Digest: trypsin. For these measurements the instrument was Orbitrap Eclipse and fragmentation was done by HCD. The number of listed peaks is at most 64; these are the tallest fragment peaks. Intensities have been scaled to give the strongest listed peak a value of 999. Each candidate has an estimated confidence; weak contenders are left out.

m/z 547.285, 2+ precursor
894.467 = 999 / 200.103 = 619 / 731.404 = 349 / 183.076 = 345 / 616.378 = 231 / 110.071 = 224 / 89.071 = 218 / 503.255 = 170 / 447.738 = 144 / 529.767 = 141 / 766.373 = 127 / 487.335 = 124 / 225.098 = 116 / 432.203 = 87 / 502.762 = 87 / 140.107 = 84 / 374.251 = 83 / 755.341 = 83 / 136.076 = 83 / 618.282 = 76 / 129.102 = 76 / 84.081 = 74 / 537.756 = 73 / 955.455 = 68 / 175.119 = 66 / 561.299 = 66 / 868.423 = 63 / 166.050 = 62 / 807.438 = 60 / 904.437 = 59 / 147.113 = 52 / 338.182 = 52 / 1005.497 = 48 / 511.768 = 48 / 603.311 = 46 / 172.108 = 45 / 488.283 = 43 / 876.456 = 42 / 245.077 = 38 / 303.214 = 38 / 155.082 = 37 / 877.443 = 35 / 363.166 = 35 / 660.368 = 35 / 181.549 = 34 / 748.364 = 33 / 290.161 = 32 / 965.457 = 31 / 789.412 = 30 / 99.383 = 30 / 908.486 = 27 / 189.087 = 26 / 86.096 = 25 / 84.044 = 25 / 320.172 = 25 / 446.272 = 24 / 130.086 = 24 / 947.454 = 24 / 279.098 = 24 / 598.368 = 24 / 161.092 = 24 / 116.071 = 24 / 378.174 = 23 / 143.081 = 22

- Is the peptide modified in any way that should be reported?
  No modifications to list.

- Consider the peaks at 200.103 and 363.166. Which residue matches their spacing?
  The step is 163.063; tyrosine (Y) has residue mass 163.063 and matches it.

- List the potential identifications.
  AQYDELARK (firm, 99%)

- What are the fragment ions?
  {"147.113": "y1+ +K", "303.214": "y2+ +R", "374.251": "y3+ +A", "487.335": "y4+ +L", "616.378": "y5+ +E", "731.404": "y6+ +D", "894.467": "y7+ +Y", "447.738": "y7++", "511.768": "y8++ +Q", "200.103": "b2+ +AQ", "363.166": "b3+ +Y", "947.454": "b8+", "129.102": "y1-H2O+", "130.086": "y1-NH3+", "598.368": "y5-H2O+", "876.456": "y7-H2O+", "877.443": "y7-NH3+", "1005.497": "y8-NH3+", "502.762": "y8-H2O++", "503.255": "y8-NH3++", "183.076": "b2-NH3+", "172.108": "a2+", "245.077": "DE internal", "279.098": "YD internal", "84.044": "Imm-E-H2O", "84.081": "Imm-K-NH3", "86.096": "Imm-L/I", "136.076": "Imm-Y"}
Likely also present: HSIHWPC[+57.0215]R, 2+, precursor 546.76. Ions: y1+ 175.119, b2+ 225.098, b3+ 338.182, y3+ 432.203, y4+ 618.282, y5+ 755.341, y6+ 868.423, y7+ 955.455